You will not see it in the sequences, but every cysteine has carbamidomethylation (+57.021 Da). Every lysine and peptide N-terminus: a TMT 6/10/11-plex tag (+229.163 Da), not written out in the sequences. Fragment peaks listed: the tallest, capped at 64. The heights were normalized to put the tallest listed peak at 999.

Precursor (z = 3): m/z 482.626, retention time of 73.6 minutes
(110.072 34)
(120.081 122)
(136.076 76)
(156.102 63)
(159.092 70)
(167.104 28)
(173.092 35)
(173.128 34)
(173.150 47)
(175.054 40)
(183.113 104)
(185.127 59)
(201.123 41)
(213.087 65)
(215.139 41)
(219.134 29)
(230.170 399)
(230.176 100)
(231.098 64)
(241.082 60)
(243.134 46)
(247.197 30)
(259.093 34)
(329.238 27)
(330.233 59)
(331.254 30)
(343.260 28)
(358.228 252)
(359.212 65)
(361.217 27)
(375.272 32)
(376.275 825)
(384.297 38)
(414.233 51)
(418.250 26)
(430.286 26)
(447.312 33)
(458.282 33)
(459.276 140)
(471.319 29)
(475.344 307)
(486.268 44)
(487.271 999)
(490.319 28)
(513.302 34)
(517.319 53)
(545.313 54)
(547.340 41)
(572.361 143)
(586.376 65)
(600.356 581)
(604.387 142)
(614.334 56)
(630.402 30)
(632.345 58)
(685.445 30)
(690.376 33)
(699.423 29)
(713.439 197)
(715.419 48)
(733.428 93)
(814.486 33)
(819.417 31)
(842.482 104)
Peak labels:
- 376.28: y1 +K
- 475.34: y2 +V
- 604.39: y3 +E
- 733.43: y4 +E
- 358.23: b1 +Q
- 487.27: b2 +E
- 600.36: b3 +L
- 713.44: b4 +L
- 842.48: b5 +E
- 586.38: y3-H2O
- 715.42: y4-H2O
- 330.23: a1
- 459.28: a2
- 572.36: a3
- 685.45: a4
- 814.49: a5
- 215.14: internal EL-CO
- 231.10: internal EE-CO
- 241.08: internal EE-H2O
- 243.13: internal EL
- 259.09: internal EE
- 230.17: cleaved tag
Rank 1: QELLEEVK
Estimated probability: 99%
Not ruled out: nothing close
From protein: Vasodilator-stimulated phosphoprotein (VASP, P50552); Location: 349-356; Taxon: Homo sapiens

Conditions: Origin (species): Homo sapiens. Sample conditions: run type: fraction series; material: cells; fraction: 3. Digested with trypsin. The instrument was Q Exactive HF, and the fragmentation method was HCD.